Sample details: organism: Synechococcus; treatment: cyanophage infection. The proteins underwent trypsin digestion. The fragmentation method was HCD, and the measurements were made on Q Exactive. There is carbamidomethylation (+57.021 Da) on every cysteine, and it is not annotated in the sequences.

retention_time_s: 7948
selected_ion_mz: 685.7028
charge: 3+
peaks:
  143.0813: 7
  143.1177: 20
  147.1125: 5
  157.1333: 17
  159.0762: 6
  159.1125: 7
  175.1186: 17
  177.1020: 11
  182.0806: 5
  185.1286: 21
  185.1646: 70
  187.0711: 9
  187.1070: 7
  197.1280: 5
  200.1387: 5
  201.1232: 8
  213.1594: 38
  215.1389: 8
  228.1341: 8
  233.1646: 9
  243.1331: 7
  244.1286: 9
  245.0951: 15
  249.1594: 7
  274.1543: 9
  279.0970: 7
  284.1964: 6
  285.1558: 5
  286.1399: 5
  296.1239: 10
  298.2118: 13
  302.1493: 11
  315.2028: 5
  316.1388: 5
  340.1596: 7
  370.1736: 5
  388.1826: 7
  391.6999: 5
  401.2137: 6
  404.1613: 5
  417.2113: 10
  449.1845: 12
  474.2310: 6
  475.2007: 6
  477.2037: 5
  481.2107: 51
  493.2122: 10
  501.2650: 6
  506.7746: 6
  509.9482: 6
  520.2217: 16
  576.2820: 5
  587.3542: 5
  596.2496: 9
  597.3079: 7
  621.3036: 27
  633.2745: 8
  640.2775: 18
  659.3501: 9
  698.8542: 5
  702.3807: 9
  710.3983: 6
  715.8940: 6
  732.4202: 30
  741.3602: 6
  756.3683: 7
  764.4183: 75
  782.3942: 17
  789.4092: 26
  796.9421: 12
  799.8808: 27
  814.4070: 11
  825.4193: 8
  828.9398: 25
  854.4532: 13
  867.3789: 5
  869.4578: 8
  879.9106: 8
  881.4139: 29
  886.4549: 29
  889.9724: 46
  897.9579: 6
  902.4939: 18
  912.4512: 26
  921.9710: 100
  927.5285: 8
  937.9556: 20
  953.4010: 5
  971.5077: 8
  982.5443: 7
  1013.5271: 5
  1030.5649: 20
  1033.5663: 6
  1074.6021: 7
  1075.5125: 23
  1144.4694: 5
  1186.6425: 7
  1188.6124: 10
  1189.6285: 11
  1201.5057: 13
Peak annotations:
- y1 +R, 175.12
- y12 2+, 659.35
- y13 2+ +L, 715.89
- y14 2+ +P, 764.42
- y15 2+ +E, 828.94
- y16 2+ +D, 886.45
- y17 2+ +A, 921.97
- y18 2+ +V, 971.51
- b2 +LV, 213.16
- b3 +A, 284.20
- y14-CH4SO 2+, 732.42
- y15-CH4SO 2+, 796.94
- y16-CH4SO 2+, 854.45
- y17-CH4SO 2+, 889.97
- a2, 185.16
- internal VAD, 286.14
Likeliest peptide: LVADEPLGLRPEM[+15.9949]TASIAR
Probability correct: 0.90
Not ruled out: none found
Modified residues: oxidation on M13; Chemical formula: C88H151N25O29S; Theoretical neutral mass: 2054.0830 Da; Precursor error: +1.7 ppm; Bonds covered: 8 of 18; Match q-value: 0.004; Neutral mass: 2054.087 Da